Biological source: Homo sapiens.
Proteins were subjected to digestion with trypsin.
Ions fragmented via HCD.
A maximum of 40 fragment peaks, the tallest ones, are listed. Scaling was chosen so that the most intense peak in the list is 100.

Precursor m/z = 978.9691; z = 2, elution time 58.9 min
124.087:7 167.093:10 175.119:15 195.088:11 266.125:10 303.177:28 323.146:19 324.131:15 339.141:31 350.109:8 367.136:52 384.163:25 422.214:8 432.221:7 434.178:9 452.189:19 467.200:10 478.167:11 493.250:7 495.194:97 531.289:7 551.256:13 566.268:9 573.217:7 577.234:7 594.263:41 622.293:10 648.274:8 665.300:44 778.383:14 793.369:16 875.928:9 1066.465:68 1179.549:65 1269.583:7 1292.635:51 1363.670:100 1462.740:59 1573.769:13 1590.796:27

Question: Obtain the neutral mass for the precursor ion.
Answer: The expression (m/z − 1.00728) × 2 evaluates to 1955.924 Da.

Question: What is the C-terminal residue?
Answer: R (arginine).

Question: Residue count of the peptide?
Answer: Residue count: 17.

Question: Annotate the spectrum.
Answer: 175.119 is y1 +R, 303.177 is y2 +Q, 432.221 is y3 +E, 531.289 is y4 +V, 793.369 is y6 +MM, 1066.465 is y9 +SGE, 1179.549 is y10 +L, 1292.635 is y11 +L, 1363.670 is y12 +A, 1462.740 is y13 +V, 1590.796 is y14 +Q, 367.136 is b3 +[Carbamyl]-EGH, 495.194 is b4 +Q, 594.263 is b5 +V, 665.300 is b6 +A, 778.383 is b7 +L, 1573.769 is y14-NH3, 478.167 is b4-NH3, 577.234 is b5-NH3, 648.274 is b6-NH3, 339.141 is a3, 467.200 is a4, 566.268 is a5, 167.093 is internal GH-CO, 195.088 is internal GH, 266.125 is internal HQ, 323.146 is internal GHQ, 422.214 is internal GHQV

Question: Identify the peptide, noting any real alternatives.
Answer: [Carbamyl]-EGHQVALLSGEMMVEQR
P(correct): 0.99
Competing matches: n/a

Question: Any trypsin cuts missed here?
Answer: No.